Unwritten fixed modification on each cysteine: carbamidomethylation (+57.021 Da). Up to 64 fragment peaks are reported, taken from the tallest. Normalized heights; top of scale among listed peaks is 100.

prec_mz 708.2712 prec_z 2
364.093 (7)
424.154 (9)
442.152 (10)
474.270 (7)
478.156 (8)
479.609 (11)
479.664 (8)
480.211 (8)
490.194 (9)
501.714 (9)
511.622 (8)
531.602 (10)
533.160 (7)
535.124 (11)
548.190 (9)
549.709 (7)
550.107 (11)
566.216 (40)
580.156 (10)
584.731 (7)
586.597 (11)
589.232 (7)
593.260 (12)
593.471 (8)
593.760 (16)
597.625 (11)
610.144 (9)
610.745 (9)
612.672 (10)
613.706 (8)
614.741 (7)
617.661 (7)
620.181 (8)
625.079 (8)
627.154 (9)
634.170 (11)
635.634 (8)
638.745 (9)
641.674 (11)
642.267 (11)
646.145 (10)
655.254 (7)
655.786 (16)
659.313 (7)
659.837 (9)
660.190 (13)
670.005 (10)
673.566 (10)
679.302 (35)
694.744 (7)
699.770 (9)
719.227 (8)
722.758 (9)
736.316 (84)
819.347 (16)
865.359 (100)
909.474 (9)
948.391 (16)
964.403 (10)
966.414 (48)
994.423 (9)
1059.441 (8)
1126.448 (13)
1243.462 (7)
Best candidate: SSDCTEGLCCAR
P(correct): 99%
Modified residues: only the fixed ones; Molecular formula: C51H86N18O23S3; Calculated monoisotopic mass: 1414.5275 Da; Share of listed intensity explained: 41%; Bonds covered: 6 of 11; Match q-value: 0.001; Observed mass: 1414.528 Da
Fragment assignments: 566.216 y_4, 679.302 y_5, 736.316 y_6, 865.359 y_7, 966.414 y_8, 1126.448 y_9, 948.391 y_8-H2O, 533.160 b_5-H2O, 719.227 b_7-H2O, 699.770 prec-NH3^2+

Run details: Peptides were produced with trypsin as the protease. Measured on timsTOF Pro.